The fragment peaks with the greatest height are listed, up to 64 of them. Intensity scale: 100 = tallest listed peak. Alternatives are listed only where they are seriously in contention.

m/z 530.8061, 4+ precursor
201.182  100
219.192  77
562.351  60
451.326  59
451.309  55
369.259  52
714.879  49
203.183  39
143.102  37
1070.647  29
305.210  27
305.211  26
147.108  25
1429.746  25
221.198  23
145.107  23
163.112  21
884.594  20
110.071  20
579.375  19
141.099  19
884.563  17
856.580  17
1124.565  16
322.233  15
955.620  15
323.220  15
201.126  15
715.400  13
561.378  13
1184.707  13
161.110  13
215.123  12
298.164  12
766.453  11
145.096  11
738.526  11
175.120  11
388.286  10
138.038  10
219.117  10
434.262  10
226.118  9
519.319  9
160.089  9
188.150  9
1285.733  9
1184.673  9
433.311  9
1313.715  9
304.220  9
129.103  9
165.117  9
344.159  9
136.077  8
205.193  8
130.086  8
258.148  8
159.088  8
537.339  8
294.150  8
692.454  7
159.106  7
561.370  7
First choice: [iTRAQ8plex]-K[iTRAQ8plex]FADNEDLQK[iTRAQ8plex]
Certainty: near certain
Could also be: none
Precursor error: -4.2 ppm | Share of listed intensity explained: 30% | Bonds covered: 9 of 9 | Neutral mass: 2119.195 Da
Ion assignments: 305.211 intact tag, 369.259 b1++, 451.326 y1, 562.351 y2-NH3, 579.375 y2, 692.454 y3, 714.879 b7++, 856.580 a2, 884.594 b2, 955.620 b3, 1070.647 b4, 1184.673 b5, 1285.733 a6, 1313.715 b6

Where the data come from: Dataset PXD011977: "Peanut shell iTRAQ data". The biological source of the sample is Arachis hypogaea. Recorded for this sample: run type: fraction series; material: shell; extract: high-pH reversed-phase peptide fraction; itraq channels: mixed treatment conditions. Cleaved with trypsin. Instrument = TripleTOF 5600.